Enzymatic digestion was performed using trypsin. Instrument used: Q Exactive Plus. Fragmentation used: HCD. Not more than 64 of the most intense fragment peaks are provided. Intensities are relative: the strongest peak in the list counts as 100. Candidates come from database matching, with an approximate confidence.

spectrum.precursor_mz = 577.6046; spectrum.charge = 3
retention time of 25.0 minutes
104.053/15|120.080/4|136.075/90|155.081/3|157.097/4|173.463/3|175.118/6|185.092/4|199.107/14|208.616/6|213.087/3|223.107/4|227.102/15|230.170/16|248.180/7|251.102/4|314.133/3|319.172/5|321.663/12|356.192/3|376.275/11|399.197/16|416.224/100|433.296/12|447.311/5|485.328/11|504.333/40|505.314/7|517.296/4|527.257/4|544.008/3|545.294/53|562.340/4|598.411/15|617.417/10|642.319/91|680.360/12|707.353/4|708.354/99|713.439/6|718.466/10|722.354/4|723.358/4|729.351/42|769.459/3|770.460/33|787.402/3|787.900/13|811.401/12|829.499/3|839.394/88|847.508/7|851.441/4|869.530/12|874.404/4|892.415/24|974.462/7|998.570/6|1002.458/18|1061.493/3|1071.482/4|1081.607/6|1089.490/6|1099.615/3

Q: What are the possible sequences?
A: (tmt)-WEYMYSPEPGSR
Certainty: 0.99

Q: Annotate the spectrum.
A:
ion	m/z
y1	175.118
y3	319.172
y4	416.224
y4++	208.616
y6	642.319
y6++	321.663
y7	729.351
y8	892.415
b2	545.294
b3	708.354
b4	839.394
b5	1002.458
b6	1089.490
y4-NH3	399.197
y5-H2O	527.257
y8-H2O	874.404
b6-H2O	1071.482
a2	517.296
a3	680.360
a4	811.401
a5	974.462
a6	1061.493
int(PG)	155.081
int(SP-CO)	157.097
int(SP)	185.092
int(PE-CO)	199.107
int(YS-CO)	223.107
int(PE)	227.102
int(YS)	251.102
int(SPE)	314.133
immonium M	104.053
immonium Y	136.075
tag ion	230.170

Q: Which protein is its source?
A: coproporphyrinogen oxidase (CTHT_0005000, G0RY10, Chaetomium thermophilum), residues 311 to 322.

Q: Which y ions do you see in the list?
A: y1, y3, y4, y6, y7 and y8.

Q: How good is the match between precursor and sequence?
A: m/z (calc) = 577.6064; error = -3.1 ppm.

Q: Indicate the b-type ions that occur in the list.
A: b2, b3, b4, b5 and b6.